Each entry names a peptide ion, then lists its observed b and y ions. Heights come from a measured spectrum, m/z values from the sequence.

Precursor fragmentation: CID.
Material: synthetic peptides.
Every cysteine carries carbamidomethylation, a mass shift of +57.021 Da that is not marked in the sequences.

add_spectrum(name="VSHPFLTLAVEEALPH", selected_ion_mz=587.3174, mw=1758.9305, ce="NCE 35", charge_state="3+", peak_list={187.1077: (1, "b2"), 211.1133: (1, "b4²⁺"), 219.1290: (1, "y4²⁺"), 253.1295: (11, "y2"), 284.6476: (1, "b5²⁺"), 324.1666: (1, "b3"), 341.1896: (1, "b6²⁺"), 348.1716: (4, "y6²⁺"), 366.2136: (40, "y3"), 391.7134: (1, "b7²⁺"), 397.7058: (5, "y7²⁺"), 421.2194: (1, "b4"), 433.2243: (2, "y8²⁺"), 437.2507: (10, "y4"), 448.2554: (3, "b8²⁺"), 483.7740: (16, "b9²⁺"), 489.7664: (2, "y9²⁺"), 533.3082: (25, "b10²⁺"), 540.2902: (1, "y10²⁺"), 566.2933: (15, "y5"), 568.2878: (1, "b5"), 596.8323: (1, "y11²⁺"), 597.8295: (5, "b11²⁺"), 662.3508: (21, "b12²⁺"), 670.3665: (1, "y12²⁺"), 681.3719: (2, "b6"), 695.3359: (20, "y6"), 697.8694: (100, "b13²⁺"), 718.8928: (1, "y13²⁺"), 754.4114: (38, "b14²⁺"), 782.4196: (1, "b7"), 794.4043: (7, "y7"), 802.9377: (1, "b15²⁺"), 865.4414: (2, "y8"), 895.5036: (3, "b8"), 966.5407: (7, "b9"), 978.5255: (1, "y9"), 1065.6091: (3, "b10"), 1079.5731: (1, "y10"), 1192.6572: (1, "y11"), 1194.6517: (1, "b11"), 1394.7314: (1, "b13")})

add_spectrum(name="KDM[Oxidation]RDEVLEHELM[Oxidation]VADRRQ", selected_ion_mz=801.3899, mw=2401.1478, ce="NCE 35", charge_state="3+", peak_list={230.1430: (6, "y3²⁺"), 244.1292: (1, "b2"), 303.1775: (3, "y2"), 323.1750: (1, "y5²⁺"), 372.7092: (1, "y6²⁺"), 391.1646: (1, "b3"), 396.1713: (1, "b6²⁺"), 446.2269: (1, "y7²⁺"), 459.2786: (48, "y3"), 502.2475: (1, "b8²⁺"), 502.7689: (7, "y8²⁺"), 547.2657: (1, "b4"), 567.2902: (1, "y9²⁺"), 574.3056: (1, "y4"), 635.2982: (4, "b10²⁺"), 635.8197: (21, "y10²⁺"), 645.3427: (1, "y5"), 662.2927: (7, "b5"), 700.3410: (9, "y11²⁺"), 756.3616: (14, "b12²⁺"), 756.8830: (14, "y12²⁺"), 791.3352: (11, "b6"), 806.4172: (4, "y13²⁺"), 829.8793: (4, "b13²⁺"), 870.9385: (15, "y14²⁺"), 879.4135: (2, "b14²⁺"), 890.4036: (2, "b7"), 891.4465: (1, "y7"), 914.9320: (1, "b15²⁺"), 928.4520: (12, "y15²⁺"), 972.4455: (100, "b16²⁺"), 1003.4877: (2, "b8"), 1004.5306: (1, "y8"), 1006.5026: (2, "y16²⁺"), 1050.4961: (2, "b17²⁺"), 1080.0203: (5, "y17²⁺"), 1128.5466: (6, "b18²⁺"), 1132.5303: (8, "b9"), 1133.5731: (4, "y9"), 1137.5337: (1, "y18²⁺"), 1269.5892: (1, "b10"), 1270.6321: (1, "y10"), 1398.6318: (2, "b11"), 1399.6747: (2, "y11"), 1511.7158: (1, "b12"), 1512.7588: (1, "y12"), 1943.8838: (1, "b16")})

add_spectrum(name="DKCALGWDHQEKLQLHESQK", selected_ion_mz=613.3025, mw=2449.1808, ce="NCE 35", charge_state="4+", peak_list={210.1065: (1, "y5³⁺"), 238.1021: (1, "b4²⁺"), 244.1292: (7, "b2"), 246.1266: (1, "y4²⁺"), 275.1714: (1, "y2"), 314.6561: (3, "y5²⁺"), 323.1549: (1, "b6²⁺"), 328.1821: (1, "y8³⁺"), 362.2034: (6, "y3"), 371.1981: (2, "y6²⁺"), 404.1598: (9, "b3"), 404.5136: (9, "b10³⁺"), 416.1945: (2, "b7²⁺"), 435.2274: (1, "y7²⁺"), 447.5278: (1, "b11³⁺"), 456.5808: (3, "y11³⁺"), 473.7080: (4, "b8²⁺"), 475.1969: (5, "b4"), 490.2261: (3, "b12³⁺"), 491.2460: (11, "y4"), 491.7694: (7, "y8²⁺"), 502.2671: (50, "y12³⁺"), 540.6094: (9, "y13³⁺"), 542.2375: (15, "b9²⁺"), 555.8170: (13, "y9²⁺"), 588.2810: (15, "b5"), 602.6358: (9, "y14³⁺"), 620.3383: (4, "y10²⁺"), 621.6430: (11, "y15³⁺"), 628.3049: (13, "y5"), 645.3025: (5, "b6"), 653.9880: (11, "b16³⁺"), 659.3376: (20, "y16³⁺"), 670.7880: (4, "b11²⁺"), 683.0167: (46, "y17³⁺"), 684.3675: (51, "y11²⁺"), 697.0022: (15, "b17³⁺"), 734.8355: (8, "b12²⁺"), 736.3602: (100, "y18³⁺"), 741.3890: (13, "y6"), 752.8970: (22, "y12²⁺"), 779.0586: (5, "y19³⁺"), 791.3776: (4, "b13²⁺"), 810.4105: (17, "y13²⁺"), 831.3818: (4, "b7"), 855.4069: (9, "b14²⁺"), 869.4476: (5, "y7"), 903.4501: (4, "y14²⁺"), 911.9489: (2, "b15²⁺"), 931.9608: (23, "y15²⁺"), 946.4088: (8, "b8"), 980.4783: (3, "b16²⁺"), 982.5316: (4, "y8"), 988.5029: (17, "y16²⁺"), 1024.0214: (1, "y17²⁺"), 1044.9996: (1, "b17²⁺"), 1083.4677: (1, "b9"), 1088.5156: (1, "b18²⁺"), 1110.6266: (1, "y9"), 1239.6692: (1, "y10"), 1340.5688: (1, "b11"), 1581.7478: (1, "b13"), 1709.8064: (1, "b14")})

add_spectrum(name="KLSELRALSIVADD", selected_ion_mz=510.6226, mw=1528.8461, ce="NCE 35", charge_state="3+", peak_list={165.1128: (1, "b3²⁺"), 242.1863: (1, "b2"), 249.0717: (22, "y2"), 286.1761: (2, "b5²⁺"), 320.1089: (17, "y3"), 329.2183: (1, "b3"), 364.2267: (1, "b6²⁺"), 399.7452: (1, "b7²⁺"), 419.1772: (7, "y4"), 456.2873: (6, "b8²⁺"), 458.2609: (1, "b4"), 480.2614: (1, "y9²⁺"), 499.8033: (3, "b9²⁺"), 532.2613: (1, "y5"), 536.8035: (1, "y10²⁺"), 556.3453: (22, "b10²⁺"), 571.3450: (1, "b5"), 601.3248: (1, "y11²⁺"), 605.8795: (80, "b11²⁺"), 619.2933: (3, "y6"), 641.3981: (68, "b12²⁺"), 644.8408: (1, "y12²⁺"), 698.9116: (100, "b13²⁺"), 727.4461: (1, "b6"), 732.3774: (1, "y7"), 798.4832: (1, "b7"), 803.4146: (1, "y8"), 911.5673: (1, "b8"), 1072.5997: (1, "y10"), 1111.6833: (1, "b10")})

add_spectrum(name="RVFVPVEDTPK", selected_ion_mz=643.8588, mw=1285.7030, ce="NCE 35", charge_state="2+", peak_list={244.1656: (34, "y2"), 256.1768: (2, "b2"), 295.1450: (1, "y5²⁺"), 300.1868: (1, "b5²⁺"), 344.6792: (2, "y6²⁺"), 345.2133: (33, "y3"), 349.7210: (1, "b6²⁺"), 393.2056: (1, "y7²⁺"), 403.2452: (4, "b3"), 414.2423: (2, "b7²⁺"), 460.2402: (18, "y4"), 502.3136: (38, "b4"), 516.2740: (4, "y9²⁺"), 522.2797: (5, "b9²⁺"), 565.8082: (2, "y10²⁺"), 570.8060: (1, "b10²⁺"), 589.2828: (6, "y5"), 599.3664: (3, "b5"), 688.3512: (1, "y6"), 698.4348: (16, "b6"), 785.4039: (24, "y7"), 827.4774: (41, "b7"), 884.4724: (3, "y8"), 942.5043: (100, "b8"), 1031.5408: (4, "y9"), 1043.5520: (90, "b9"), 1130.6093: (8, "y10"), 1140.6047: (1, "b10")})

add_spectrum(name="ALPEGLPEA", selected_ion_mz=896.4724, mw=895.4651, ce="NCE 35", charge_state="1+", peak_list={282.1812: (1, "b3"), 316.1503: (9, "y3"), 411.2238: (1, "b4"), 429.2344: (1, "y4"), 468.2453: (6, "b5"), 486.2558: (2, "y5"), 581.3293: (100, "b6"), 615.2985: (1, "y6"), 678.3821: (3, "b7"), 712.3512: (70, "y7"), 807.4247: (11, "b8"), 825.4352: (2, "y8")})

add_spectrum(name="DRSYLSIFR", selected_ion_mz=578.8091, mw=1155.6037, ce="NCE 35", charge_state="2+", peak_list={175.1190: (4, "y1"), 272.1353: (2, "b2"), 318.1610: (4, "b5²⁺"), 318.1974: (4, "y5²⁺"), 322.1874: (4, "y2"), 359.1674: (2, "b3"), 361.6770: (1, "b6²⁺"), 418.2191: (1, "b7²⁺"), 435.2714: (6, "y3"), 443.2451: (4, "y7²⁺"), 491.7533: (2, "b8²⁺"), 521.2957: (100, "y8²⁺"), 522.2307: (72, "b4"), 635.3148: (11, "b5"), 635.3875: (11, "y5"), 722.3468: (5, "b6"), 798.4509: (6, "y6"), 835.4308: (12, "b7"), 885.4828: (15, "y7"), 982.4993: (12, "b8"), 1041.5840: (1, "y8")})

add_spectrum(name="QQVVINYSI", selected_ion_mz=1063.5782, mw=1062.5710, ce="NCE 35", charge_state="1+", peak_list={356.1928: (1, "b3"), 382.1973: (3, "y3"), 455.2613: (14, "b4"), 496.2402: (9, "y4"), 568.3453: (72, "b5"), 609.3243: (25, "y5"), 682.3882: (24, "b6"), 708.3926: (11, "y6"), 807.4611: (12, "y7"), 845.4516: (100, "b7"), 932.4836: (92, "b8"), 935.5197: (3, "y8")})

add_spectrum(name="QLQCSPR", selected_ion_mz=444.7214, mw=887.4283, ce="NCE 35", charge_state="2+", peak_list={175.1190: (60, "y1"), 242.1499: (26, "b2"), 260.1208: (31, "y4²⁺"), 272.1717: (56, "y2"), 324.1501: (29, "y5²⁺"), 359.2037: (63, "y3"), 370.2085: (28, "b3"), 380.6922: (34, "y6²⁺"), 519.2344: (100, "y4"), 530.2391: (22, "b4"), 617.2712: (12, "b5"), 647.2930: (23, "y5"), 714.3239: (31, "b6"), 760.3770: (14, "y6")})

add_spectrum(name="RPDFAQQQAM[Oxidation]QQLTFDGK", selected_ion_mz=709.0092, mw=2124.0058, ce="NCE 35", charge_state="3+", peak_list={204.1343: (3, "y2"), 254.1611: (3, "b2"), 284.1423: (1, "y5²⁺"), 294.1505: (2, "b5²⁺"), 319.1612: (18, "y3"), 358.1797: (6, "b6²⁺"), 369.1881: (5, "b3"), 422.2090: (12, "b7²⁺"), 466.2296: (33, "y4"), 468.7429: (5, "y8²⁺"), 486.2383: (31, "b8²⁺"), 516.2565: (7, "b4"), 521.7569: (40, "b9²⁺"), 542.2606: (15, "y9²⁺"), 567.2773: (56, "y5"), 577.7792: (16, "y10²⁺"), 587.2936: (17, "b5"), 595.2746: (38, "b10²⁺"), 641.8085: (11, "y11²⁺"), 659.3038: (30, "b11²⁺"), 680.3614: (40, "y6"), 715.3522: (24, "b6"), 723.3331: (41, "b12²⁺"), 769.8670: (3, "y13²⁺"), 779.8752: (100, "b13²⁺"), 805.3856: (5, "y14²⁺"), 808.4199: (20, "y7"), 830.3990: (54, "b14²⁺"), 843.4108: (17, "b7"), 878.9198: (2, "y15²⁺"), 903.9332: (44, "b15²⁺"), 936.4332: (27, "y16²⁺"), 936.4785: (27, "y8"), 961.4467: (58, "b16²⁺"), 971.4694: (19, "b8"), 989.9575: (12, "b17²⁺"), 1042.5065: (12, "b9"), 1083.5139: (31, "y9"), 1154.5510: (25, "y10"), 1189.5419: (5, "b10"), 1282.6096: (5, "y11"), 1317.6005: (2, "b11"), 1410.6682: (1, "y12"), 1445.6591: (1, "b12")})

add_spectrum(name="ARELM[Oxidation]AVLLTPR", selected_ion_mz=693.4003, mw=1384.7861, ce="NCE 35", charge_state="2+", peak_list={228.1455: (20, "b2"), 272.1717: (47, "y2"), 344.6760: (9, "b6²⁺"), 349.7316: (7, "y6²⁺"), 357.1881: (36, "b3"), 373.2194: (48, "y3"), 385.2502: (13, "y7²⁺"), 394.2102: (7, "b7²⁺"), 450.7522: (22, "b8²⁺"), 470.2722: (23, "b4"), 486.3035: (45, "y4"), 507.2943: (9, "b9²⁺"), 515.3099: (19, "y9²⁺"), 557.8181: (42, "b10²⁺"), 599.3875: (100, "y5"), 606.3445: (18, "b11²⁺"), 617.3076: (38, "b5"), 657.8818: (91, "y11²⁺"), 688.3447: (10, "b6"), 698.4559: (20, "y6"), 769.4930: (52, "y7"), 787.4131: (34, "b7"), 900.4971: (43, "b8"), 916.5284: (20, "y8"), 1013.5812: (51, "b9"), 1029.6125: (28, "y9"), 1114.6289: (71, "b10"), 1158.6552: (39, "y10"), 1211.6816: (25, "b11")})